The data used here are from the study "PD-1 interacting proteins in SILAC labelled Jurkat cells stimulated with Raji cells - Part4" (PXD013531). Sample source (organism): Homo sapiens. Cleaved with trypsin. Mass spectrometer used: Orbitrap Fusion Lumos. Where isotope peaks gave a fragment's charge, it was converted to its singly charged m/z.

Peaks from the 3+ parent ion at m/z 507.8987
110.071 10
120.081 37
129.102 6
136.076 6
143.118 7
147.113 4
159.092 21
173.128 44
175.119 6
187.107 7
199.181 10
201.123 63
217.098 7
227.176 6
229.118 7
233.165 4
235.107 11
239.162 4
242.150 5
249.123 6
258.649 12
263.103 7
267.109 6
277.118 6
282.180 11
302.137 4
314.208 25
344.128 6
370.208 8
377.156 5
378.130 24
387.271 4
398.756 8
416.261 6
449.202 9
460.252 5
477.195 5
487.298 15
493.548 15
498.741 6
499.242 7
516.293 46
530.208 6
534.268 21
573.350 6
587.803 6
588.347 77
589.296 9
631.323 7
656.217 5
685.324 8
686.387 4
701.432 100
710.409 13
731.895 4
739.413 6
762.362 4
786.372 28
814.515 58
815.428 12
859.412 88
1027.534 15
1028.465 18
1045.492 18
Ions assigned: 282.180 y2+ | 516.293 y4+ | 258.649 y4++ | 631.323 y5+ | 762.362 y6+ | 859.412 y7+ | 1045.492 y8+ | 263.103 b2+ | 378.130 b3+ | 477.195 b4+ | 1028.465 y8-NH3+ | 235.107 a2+ | 449.202 a4+ | 344.128 int(PMD) | 530.208 int(WPMD) | 110.071 immonium H | 120.081 immonium F | 159.092 immonium W
Proposed sequence: FDDVWPMDPHPR[Label:13C(6)15N(4)] (confidence 99%)
Modifications: a heavy SILAC label on R12
Molecular formula: C63[13C]6H94N14[15N]4O19S
Calculated monoisotopic mass: 1520.6746 Da
Precursor error: -0.2 ppm
Explained intensity: 34%
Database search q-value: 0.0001
Protein match: HCLS1-associated protein X-1 (HAX1, O00165)
Location: 169-180
Species: Homo sapiens
Residues whose order the peaks leave open: F1-D2, P9-H10, P11-R12